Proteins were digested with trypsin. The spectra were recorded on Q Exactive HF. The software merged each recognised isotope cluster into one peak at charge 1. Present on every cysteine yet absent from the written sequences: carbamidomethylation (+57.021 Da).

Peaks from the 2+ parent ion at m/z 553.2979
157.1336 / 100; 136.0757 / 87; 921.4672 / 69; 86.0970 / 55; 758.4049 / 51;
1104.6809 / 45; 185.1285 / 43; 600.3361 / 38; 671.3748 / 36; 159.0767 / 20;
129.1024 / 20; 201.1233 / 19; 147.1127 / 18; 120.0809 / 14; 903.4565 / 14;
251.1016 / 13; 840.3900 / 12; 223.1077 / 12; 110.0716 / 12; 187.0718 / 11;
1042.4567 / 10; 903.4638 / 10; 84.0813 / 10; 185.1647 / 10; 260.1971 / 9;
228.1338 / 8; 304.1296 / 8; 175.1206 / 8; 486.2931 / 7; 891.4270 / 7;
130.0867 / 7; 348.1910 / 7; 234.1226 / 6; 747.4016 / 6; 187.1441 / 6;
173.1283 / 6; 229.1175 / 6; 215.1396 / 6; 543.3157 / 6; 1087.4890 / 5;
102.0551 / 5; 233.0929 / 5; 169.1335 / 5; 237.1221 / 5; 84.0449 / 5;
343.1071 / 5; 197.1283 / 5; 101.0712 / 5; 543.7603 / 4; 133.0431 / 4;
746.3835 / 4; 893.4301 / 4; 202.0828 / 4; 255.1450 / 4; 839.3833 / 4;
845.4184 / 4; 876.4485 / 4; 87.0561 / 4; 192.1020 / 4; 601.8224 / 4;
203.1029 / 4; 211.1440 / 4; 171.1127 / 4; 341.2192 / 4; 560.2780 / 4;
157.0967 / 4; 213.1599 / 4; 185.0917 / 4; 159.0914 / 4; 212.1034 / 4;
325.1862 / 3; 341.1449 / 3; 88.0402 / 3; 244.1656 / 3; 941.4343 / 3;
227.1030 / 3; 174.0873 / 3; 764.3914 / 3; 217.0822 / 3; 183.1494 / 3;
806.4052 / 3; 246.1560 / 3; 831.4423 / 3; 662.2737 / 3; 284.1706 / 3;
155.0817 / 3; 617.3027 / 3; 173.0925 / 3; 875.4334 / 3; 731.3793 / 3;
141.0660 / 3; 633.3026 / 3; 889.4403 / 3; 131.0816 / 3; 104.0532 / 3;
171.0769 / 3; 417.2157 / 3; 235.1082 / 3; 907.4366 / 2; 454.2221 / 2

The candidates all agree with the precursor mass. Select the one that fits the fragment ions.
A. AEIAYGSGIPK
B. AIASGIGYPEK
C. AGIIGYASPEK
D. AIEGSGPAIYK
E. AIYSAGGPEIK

E
Per candidate, the matched b and y ions number 2 for A, 3 for B, 1 for C, 3 for D and 10 for E.

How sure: almost certain, 99%
Assigned peaks: 84.0449 [E-H2O immonium] | 84.0813 [K-NH3 immonium] | 86.0970 [L/I immonium] | 102.0551 [E immonium] | 129.1024 [y1-H2O] | 130.0867 [y1-NH3] | 131.0816 [int SA-CO] | 136.0757 [Y immonium] | 141.0660 [int SA-H2O] | 147.1127 [y1] | 155.0817 [int GP] | 157.1336 [a2] | 159.0767 [int SA] | 185.1285 [b2] | 212.1034 [int GGP] | 223.1077 [int YS-CO] | 227.1030 [int PE] | 233.0929 [int YS-H2O] | 251.1016 [int YS] | 260.1971 [y2] | 341.1449 [int GGPE] | 348.1910 [b3] | 417.2157 [b4-H2O] | 486.2931 [y4] | 543.3157 [y5] | 600.3361 [y6] | 671.3748 [y7] | 758.4049 [y8] | 903.4565 [y9-H2O] | 921.4672 [y9]